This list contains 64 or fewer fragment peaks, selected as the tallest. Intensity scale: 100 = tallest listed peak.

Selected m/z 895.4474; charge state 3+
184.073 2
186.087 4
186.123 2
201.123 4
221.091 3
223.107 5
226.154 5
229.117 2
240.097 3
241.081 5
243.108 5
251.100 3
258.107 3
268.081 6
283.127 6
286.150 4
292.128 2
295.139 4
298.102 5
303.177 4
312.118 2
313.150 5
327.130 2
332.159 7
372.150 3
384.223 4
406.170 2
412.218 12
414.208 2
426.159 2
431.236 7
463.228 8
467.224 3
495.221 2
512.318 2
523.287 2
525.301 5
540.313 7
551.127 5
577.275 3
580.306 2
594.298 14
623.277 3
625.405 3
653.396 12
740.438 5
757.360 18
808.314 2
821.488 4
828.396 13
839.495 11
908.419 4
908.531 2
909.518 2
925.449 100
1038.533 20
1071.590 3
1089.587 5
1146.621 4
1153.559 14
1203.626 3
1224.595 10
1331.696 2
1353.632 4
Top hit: KPTNVISVSYGGQEADLPAYYQQR, 99%
PTMs: none
Elemental formula: C119H182N32O39
Specificity: one end was not made by the enzyme
Explained peaks: internal GQ 186.087, internal IS 201.123, internal YG 221.091, internal SY-28 223.107, b2 226.154, internal DL 229.117, internal QE-18 240.097, internal GGQ 243.108, internal SY 251.100, internal QE 258.107, y2-17 286.150, internal YQ 292.128, internal PTN-18 295.139, y2 303.177, internal PTN 313.150, internal YY 327.130, internal PAY 332.159, internal GGQE 372.150, internal YGGQ 406.170, internal PTNV 412.218, y3-17 414.208, y3 431.236, y7^2 463.228, internal PAYY 495.221, a5 512.318, b5-17 523.287, internal PTNVI 525.301, b5 540.313, y4 594.298, internal PAYYQ 623.277, a6 625.405, b6 653.396, y5 757.360, b8-18 821.488, y6 828.396, b8 839.495, y7-17 908.419, y7 925.449, y8 1038.533, b10-18 1071.590, b10 1089.587, b11 1146.621, y9 1153.559, b12 1203.626, y10 1224.595, b13 1331.696, y11 1353.632

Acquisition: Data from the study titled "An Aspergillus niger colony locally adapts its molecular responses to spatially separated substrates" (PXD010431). The sample comes from Aspergillus niger. Colony section proteins digested with trypsin; peptides analysed by LC-MS/MS on a Q Exactive. Sample conditions: extract: tryptic peptides. enzyme=trypsin. Mass spectrometer: Q Exactive.